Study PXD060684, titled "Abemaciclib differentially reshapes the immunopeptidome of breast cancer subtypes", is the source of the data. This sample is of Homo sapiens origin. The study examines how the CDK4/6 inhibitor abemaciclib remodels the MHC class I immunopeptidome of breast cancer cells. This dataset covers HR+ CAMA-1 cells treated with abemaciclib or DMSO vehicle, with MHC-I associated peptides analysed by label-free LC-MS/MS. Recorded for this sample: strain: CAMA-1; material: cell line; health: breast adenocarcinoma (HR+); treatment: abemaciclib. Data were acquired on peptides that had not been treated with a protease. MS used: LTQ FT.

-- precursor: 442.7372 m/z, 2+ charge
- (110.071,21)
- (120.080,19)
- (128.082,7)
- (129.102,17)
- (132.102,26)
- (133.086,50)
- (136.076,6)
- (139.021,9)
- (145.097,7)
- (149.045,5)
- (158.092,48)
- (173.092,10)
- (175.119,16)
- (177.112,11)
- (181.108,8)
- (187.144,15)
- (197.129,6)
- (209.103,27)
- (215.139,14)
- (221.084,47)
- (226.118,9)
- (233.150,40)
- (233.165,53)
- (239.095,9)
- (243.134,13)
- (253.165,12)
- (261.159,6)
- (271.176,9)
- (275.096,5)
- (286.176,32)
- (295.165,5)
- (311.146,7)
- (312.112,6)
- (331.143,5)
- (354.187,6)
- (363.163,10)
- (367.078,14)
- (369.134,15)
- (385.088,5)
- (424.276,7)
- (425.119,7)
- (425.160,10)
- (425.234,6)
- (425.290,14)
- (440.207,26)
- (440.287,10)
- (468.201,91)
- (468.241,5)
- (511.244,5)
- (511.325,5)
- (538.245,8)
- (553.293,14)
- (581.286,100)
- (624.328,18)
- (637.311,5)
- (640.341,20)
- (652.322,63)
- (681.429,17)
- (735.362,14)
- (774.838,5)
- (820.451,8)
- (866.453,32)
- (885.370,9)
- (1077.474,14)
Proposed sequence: HACGVIATI
Probability: 99%
Not ruled out: none in contention
Modified residues: none; Chemical formula: C38H65N11O11S; Monoisotopic mass: 883.4586 Da; Mass error: +1.4 ppm; Share of listed intensity explained: 47%; Bonds covered: 7 of 8; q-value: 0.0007; Source protein: Transmembrane protein 50A (TMEM50A, O95807)
Fragment assignments:
- 110.071: Imm-H
- 132.102: y_1
- 145.097: int AT-CO
- 173.092: int AT
- 181.108: a_2
- 209.103: b_2
- 215.139: y_2-H2O
- 233.150: y_2
- 286.176: y_3-H2O
- 312.112: b_3
- 331.143: int ACGV
- 369.134: b_4
- 440.207: a_5
- 468.201: b_5
- 553.293: a_6
- 581.286: b_6
- 624.328: a_7
- 652.322: b_7
- 735.362: b_8-H2O